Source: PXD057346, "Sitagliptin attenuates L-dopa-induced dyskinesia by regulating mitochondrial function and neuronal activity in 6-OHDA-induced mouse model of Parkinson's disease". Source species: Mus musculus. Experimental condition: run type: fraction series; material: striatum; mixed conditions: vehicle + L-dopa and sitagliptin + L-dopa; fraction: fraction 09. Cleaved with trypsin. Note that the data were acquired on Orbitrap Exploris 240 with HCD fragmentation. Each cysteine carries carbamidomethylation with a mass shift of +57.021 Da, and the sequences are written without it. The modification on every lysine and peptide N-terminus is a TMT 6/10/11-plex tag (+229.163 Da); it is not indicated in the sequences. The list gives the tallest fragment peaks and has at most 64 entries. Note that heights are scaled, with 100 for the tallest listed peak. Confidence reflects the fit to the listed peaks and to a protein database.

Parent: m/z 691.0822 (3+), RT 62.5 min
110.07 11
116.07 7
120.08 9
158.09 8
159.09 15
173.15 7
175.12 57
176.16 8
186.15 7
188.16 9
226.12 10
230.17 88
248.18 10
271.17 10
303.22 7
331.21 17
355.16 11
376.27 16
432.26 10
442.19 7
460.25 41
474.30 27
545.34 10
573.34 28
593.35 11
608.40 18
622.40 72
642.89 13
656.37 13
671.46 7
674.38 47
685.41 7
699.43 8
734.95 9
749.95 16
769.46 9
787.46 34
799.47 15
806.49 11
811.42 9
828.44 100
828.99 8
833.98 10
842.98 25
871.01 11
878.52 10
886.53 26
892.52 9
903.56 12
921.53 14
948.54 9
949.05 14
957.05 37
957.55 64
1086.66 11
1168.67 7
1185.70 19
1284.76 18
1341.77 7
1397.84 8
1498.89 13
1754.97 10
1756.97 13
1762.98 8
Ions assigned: y1 +R 175.12, y4 +SVL 474.30, y7 +PQE 828.44, y8 +K 1185.70, y8^2 593.35, y9 +V 1284.76, y9^2 642.89, y10 +I 1397.84, y10^2 699.43, y11 +T 1498.89, y11^2 749.95, y12^2 +I 806.49, y13^2 +E 871.01, b1 +T 331.21, b2 +E 460.25, b3 +I 573.34, b4 +T 674.38, b5 +I 787.46, b6 +V 886.53, b7^2 +K 622.40, b9^2 +PQ 734.95, b10^2 +E 799.47, b11^2 +S 842.98, b12^2 +V 892.52, y1-NH3 158.09, y2-NH3 271.17, y7-NH3 811.42, y8-NH3 1168.67, b4-H2O 656.37, b5-H2O 769.46, b11-H2O^2 833.98, a1 303.22, a2 432.26, a3 545.34, precursor-NH3^3 685.41, internal-PQ 226.12, internal-PQE 355.16, internal-PQES 442.19, internal-TIVK 671.46, cleaved tag 230.17
Suggested sequence: TEITIVKPQESVLR
Match probability: 0.99
Modified residues: only the fixed ones | Theoretical neutral mass: 2070.2454 Da | Share of listed intensity explained: 72% | Backbone bonds with an ion: 12 of 13 | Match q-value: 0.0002 | Taxon: Mus musculus | Order not shown by the fragments: P8-Q9